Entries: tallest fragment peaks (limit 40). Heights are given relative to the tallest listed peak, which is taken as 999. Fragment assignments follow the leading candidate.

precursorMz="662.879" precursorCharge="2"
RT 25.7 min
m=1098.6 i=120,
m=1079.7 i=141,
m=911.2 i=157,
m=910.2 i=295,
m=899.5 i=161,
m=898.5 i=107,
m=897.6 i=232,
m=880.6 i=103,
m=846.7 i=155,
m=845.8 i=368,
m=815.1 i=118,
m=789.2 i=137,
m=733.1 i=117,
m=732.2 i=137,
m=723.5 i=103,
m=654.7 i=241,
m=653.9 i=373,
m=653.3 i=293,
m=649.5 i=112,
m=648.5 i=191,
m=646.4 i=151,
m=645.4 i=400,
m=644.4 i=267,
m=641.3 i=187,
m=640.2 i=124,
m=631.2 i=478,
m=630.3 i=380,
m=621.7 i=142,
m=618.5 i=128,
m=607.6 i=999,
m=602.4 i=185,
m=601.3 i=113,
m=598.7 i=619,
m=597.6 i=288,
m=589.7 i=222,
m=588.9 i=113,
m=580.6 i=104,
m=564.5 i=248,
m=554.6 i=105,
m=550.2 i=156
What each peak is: 602.4: y(5)+ | 653.9: p-H2O++ | 723.5: b(7)+ | 880.6: y(8)-NH3+ | 897.6: y(8)+ | 898.5: y(8)+ 13C | 1079.7: b(10)+ | 1098.6: y(10)+
Putative IDs:
#1 LINSPVVRAENL (confidence 90%)
Modified residues: none; Elemental formula: C58H101N17O18; Monoisotopic mass: 1323.7510 Da; Matched intensity: 15%; Protein's organism: Homo sapiens

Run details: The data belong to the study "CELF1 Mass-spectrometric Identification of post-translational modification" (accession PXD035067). This one is from Homo sapiens. Recorded for this sample: strain: MCF-10A; material: cells, GFP-CELF1 immunoprecipitate gel band; genotype: overexpression of GFP-tagged wild-type CELF1; extract: chymotrypsin digest. Enzyme: chymotrypsin. Fragmentation by CID; spectra measured on Orbitrap Fusion Lumos. Fragment tolerance: 0.5 m/z.